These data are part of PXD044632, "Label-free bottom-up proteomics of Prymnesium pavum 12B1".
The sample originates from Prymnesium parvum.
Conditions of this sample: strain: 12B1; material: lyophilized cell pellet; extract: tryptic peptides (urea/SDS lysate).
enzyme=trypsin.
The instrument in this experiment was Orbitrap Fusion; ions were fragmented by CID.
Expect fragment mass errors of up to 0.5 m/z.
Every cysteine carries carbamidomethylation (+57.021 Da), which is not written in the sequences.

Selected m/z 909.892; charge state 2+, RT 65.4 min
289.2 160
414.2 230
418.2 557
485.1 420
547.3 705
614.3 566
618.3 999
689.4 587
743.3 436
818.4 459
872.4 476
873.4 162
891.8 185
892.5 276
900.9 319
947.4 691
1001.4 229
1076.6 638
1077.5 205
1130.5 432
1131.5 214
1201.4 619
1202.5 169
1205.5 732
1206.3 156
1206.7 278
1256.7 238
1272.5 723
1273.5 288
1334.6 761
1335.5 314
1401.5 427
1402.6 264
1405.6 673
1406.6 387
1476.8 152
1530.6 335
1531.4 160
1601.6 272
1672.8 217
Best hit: AAEAAAEEEEEAAEEAAK, confident
Modified residues: none
Elemental formula: C73H115N19O35
Calculated monoisotopic mass: 1817.7803 Da
Matched intensity: 92%
Bond coverage: 13 of 17
Species: Prymnesium parvum
Observed mass: 1817.769 Da
Order taken from the database: A1-A5
Matched peaks: 289.2 y3 | 414.2 b5 | 418.2 y4 | 485.1 b6 | 547.3 y5 | 614.3 b7 | 618.3 y6 | 689.4 y7 | 743.3 b8 | 818.4 y8 | 872.4 b9 | 873.4 b9 isotope | 900.9 prec-H2O++ | 947.4 y9 | 1001.4 b10 | 1076.6 y10 | 1077.5 y10 isotope | 1130.5 b11 | 1131.5 b11 isotope | 1201.4 b12 | 1202.5 b12 isotope | 1205.5 y11 | 1206.3 y11 isotope | 1272.5 b13 | 1273.5 b13 isotope | 1334.6 y12 | 1335.5 y12 isotope | 1401.5 b14 | 1402.6 b14 isotope | 1405.6 y13 | 1406.6 y13 isotope | 1530.6 b15 | 1601.6 b16 | 1672.8 b17